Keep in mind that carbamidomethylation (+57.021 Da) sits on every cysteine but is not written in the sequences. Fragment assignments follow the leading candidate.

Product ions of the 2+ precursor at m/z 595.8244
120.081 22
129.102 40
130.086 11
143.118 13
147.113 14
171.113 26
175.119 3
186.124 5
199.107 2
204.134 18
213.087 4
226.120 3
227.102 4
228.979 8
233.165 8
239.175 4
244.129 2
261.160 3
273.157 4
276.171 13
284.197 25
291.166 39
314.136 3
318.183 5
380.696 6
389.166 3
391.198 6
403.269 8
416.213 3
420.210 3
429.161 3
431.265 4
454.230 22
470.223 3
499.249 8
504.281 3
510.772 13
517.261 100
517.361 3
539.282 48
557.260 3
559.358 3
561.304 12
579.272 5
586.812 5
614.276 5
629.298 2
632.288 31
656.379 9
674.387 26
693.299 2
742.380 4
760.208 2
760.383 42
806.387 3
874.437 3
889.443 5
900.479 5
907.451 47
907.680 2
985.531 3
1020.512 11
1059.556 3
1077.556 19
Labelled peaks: [(120.081, "imm. F"), (129.102, "y1-H2O"), (130.086, "y1-NH3"), (143.118, "a2"), (147.113, "y1"), (171.113, "b2"), (186.124, "y2-H2O"), (199.107, "int PE-CO"), (204.134, "y2"), (213.087, "int DP"), (227.102, "int PE"), (233.165, "int LF-CO"), (244.129, "int KD"), (261.160, "int LF"), (273.157, "y3-H2O"), (276.171, "int FK"), (284.197, "b3"), (291.166, "y3"), (314.136, "int PES"), (318.183, "int GLF"), (380.696, "y7²⁺"), (391.198, "int FKD"), (403.269, "a4"), (420.210, "y4"), (429.161, "int DPES"), (431.265, "b4"), (454.230, "y8²⁺"), (470.223, "int KDPE"), (499.249, "y5-H2O"), (504.281, "int LFKD"), (510.772, "y9²⁺"), (517.261, "y5"), (539.282, "y10²⁺"), (559.358, "b5"), (614.276, "y6-H2O"), (632.288, "y6"), (656.379, "b6-H2O"), (674.387, "b6"), (760.383, "y7"), (889.443, "y8-H2O"), (900.479, "b8"), (907.451, "y8"), (1059.556, "y10-H2O"), (1077.556, "y10")]
Suggested sequence: IGLFKDPESGK
Probability correct: 0.99
Molecular formula: C54H87N13O17
Error: -0.0 ppm
Share of listed intensity explained: 89%
Precursor neutral mass: 1189.634 Da

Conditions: Sample details: organism: Metallosphaera javensis and Candidatus Micrarchaeota ARM-1; material: whole cells; treatment: co-culture with symbiont ARM-1. Proteins were proteolysed with trypsin. Recorded with HCD fragmentation (instrument: Orbitrap Exploris 480).